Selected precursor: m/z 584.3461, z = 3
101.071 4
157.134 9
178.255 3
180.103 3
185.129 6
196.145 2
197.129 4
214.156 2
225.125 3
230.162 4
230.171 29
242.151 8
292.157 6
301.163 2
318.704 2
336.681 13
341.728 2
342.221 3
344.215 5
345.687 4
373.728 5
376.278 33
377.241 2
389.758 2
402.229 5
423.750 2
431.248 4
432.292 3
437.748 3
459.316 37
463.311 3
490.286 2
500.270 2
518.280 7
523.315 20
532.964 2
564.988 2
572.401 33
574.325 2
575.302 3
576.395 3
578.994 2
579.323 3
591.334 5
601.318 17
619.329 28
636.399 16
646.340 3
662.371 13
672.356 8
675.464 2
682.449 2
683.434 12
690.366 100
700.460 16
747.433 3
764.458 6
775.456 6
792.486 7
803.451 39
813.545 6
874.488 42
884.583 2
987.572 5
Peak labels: {"y1 +K(+229.16)": 376.278, "y2 +M(+15.99)": 523.315, "y3 +L": 636.399, "y3(2+)": 318.704, "y4 +Q": 764.458, "b1 +(+229.16)-N": 344.215, "b2 +S": 431.248, "b3 +S": 518.280, "b4 +T": 619.329, "b5 +A": 690.366, "b6 +I": 803.451, "b7 +A": 874.488, "b8 +L": 987.572, "y2-64": 459.316, "y3-64": 572.401, "y4-64": 700.460, "y4-17": 747.433, "y5-64": 813.545, "y6-64": 884.583, "b3-18": 500.270, "b4-18": 601.318, "b5-18": 672.356, "a3": 490.286, "a4": 591.334, "a5": 662.371, "a6": 775.456, "int(AI-28)": 157.134, "int(AI)": 185.129, "int(LQ-28)": 214.156, "int(LQ)": 242.151, "immonium Q": 101.071, "cleaved tag": 230.171}
Likeliest peptide: (+229.16)-NSSTAIALQLM(+15.99)K(+229.16)
How sure: 99%
Theoretical neutral mass: 1750.0065 Da | Precursor mass error: +5.7 ppm | Backbone bonds with an ion: 11 of 11 | Source protein: Transcriptional regulator, PucR family (Dhaf_1801, B8FQF7) | Residues: 274-285 | Precursor neutral mass: 1750.016 Da

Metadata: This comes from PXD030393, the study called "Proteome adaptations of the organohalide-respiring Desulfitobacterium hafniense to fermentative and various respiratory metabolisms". The biological material was derived from Desulfitobacterium hafniense DCB-2. Proteolysis was carried out with trypsin. Spectra were recorded on Orbitrap Fusion Lumos using HCD fragmentation.